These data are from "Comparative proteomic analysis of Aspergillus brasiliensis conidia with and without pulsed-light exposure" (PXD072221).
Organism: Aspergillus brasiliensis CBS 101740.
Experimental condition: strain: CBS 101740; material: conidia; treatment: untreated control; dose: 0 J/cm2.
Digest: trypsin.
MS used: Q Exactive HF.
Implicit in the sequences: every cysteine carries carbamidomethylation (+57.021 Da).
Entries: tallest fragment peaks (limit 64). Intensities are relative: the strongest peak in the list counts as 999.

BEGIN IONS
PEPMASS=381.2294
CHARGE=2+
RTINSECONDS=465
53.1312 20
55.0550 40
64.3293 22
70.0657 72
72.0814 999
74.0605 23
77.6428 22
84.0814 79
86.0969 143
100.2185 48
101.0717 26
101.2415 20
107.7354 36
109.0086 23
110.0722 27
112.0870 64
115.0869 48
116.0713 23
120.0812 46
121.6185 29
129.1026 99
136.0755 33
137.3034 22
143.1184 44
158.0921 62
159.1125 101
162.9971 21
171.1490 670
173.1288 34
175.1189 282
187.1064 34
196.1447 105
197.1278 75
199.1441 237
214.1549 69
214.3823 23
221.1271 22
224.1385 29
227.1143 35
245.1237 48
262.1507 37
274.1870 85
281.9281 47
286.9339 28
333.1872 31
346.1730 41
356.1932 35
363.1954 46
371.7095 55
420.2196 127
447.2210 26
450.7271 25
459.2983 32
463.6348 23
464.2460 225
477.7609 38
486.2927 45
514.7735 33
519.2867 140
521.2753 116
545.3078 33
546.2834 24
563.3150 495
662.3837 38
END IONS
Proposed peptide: VVVTTSR
Confidence in the match: 99%
Could also be: nothing close
Molecular formula: C32H60N10O11
Mass error: -0.1 ppm
Cleavages seen: 6 of 6
Protein: Fatty acid synthase subunit alpha (ASPBRDRAFT_205359, A0A1L9UUG5)
Position in protein: 680-686
Protein's organism: Aspergillus brasiliensis
Stretches of unproven order: none
Fragment matches: 175.1189 y1; 262.1507 y2; 363.1954 y3; 464.2460 y4; 563.3150 y5; 662.3837 y6; 199.1441 b2; 158.0921 y1-NH3; 245.1237 y2-NH3; 346.1730 y3-NH3; 447.2210 y4-NH3; 545.3078 y5-H2O; 546.2834 y5-NH3; 171.1490 a2; 72.0814 imm V; 74.0605 imm T; 112.0870 imm R-NH3